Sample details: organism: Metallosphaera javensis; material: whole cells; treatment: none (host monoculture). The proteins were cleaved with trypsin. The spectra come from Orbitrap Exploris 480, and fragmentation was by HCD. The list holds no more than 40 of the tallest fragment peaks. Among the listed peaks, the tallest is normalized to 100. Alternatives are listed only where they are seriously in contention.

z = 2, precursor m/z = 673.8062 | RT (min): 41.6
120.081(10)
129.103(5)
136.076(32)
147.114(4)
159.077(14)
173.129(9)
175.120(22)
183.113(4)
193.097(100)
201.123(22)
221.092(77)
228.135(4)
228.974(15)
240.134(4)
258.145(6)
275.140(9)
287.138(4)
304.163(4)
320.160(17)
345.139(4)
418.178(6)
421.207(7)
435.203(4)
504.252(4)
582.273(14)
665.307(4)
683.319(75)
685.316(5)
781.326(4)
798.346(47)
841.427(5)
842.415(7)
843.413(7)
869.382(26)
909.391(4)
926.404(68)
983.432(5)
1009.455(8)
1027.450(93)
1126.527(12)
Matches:
* GYVTGAN[+0.9840]TFMER, probability 99%
Modified residues: deamidation on N7
Elemental formula: C58H87N15O20S
Error: +0.4 ppm
Precursor neutral mass: 1345.598 Da
Order not fixed by the main ion series: G1-Y2
Fragment matches:
F immonium 120.081
Y immonium 136.076
internal TG 159.077
internal VT-CO 173.129
y1 175.120
internal VT-H2O 183.113
a2 193.097
internal VT 201.123
b2 221.092
internal VTG-H2O 240.134
internal VTG 258.145
y2-NH3 287.138
y2 304.163
b3 320.160
internal TGAN[+0.9840] 345.139
y3-NH3 418.178
b4 421.207
y3 435.203
y4 582.273
y5-H2O 665.307
y5 683.319
y6-NH3 781.326
y6 798.346
y7 869.382
y8 926.404
y9 1027.450
y10 1126.527